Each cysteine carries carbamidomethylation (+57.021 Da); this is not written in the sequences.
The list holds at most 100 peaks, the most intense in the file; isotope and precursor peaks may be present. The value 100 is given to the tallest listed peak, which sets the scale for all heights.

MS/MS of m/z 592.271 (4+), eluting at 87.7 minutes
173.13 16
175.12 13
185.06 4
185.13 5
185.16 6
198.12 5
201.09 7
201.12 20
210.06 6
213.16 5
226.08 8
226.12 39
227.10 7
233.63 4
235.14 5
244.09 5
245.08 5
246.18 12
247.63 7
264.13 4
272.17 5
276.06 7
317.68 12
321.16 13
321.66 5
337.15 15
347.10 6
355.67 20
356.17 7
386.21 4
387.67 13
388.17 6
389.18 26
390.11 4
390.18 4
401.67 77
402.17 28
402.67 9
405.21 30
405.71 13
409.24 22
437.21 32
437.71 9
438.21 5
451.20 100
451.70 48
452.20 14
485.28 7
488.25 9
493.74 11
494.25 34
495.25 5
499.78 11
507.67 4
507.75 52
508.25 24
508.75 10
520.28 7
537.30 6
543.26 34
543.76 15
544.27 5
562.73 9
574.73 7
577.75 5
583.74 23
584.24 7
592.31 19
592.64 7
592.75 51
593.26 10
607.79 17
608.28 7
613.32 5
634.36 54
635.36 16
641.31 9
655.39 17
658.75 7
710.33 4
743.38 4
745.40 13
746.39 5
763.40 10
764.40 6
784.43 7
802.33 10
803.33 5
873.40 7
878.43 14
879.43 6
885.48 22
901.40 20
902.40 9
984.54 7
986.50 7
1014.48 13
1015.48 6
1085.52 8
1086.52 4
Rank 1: unassigned

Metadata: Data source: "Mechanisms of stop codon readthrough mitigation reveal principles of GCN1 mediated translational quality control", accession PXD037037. The study's record names Caenorhabditis elegans and Homo sapiens. The peptides result from digestion with trypsin. The mass spectrometer used was Q Exactive HF, with HCD as the fragmentation method.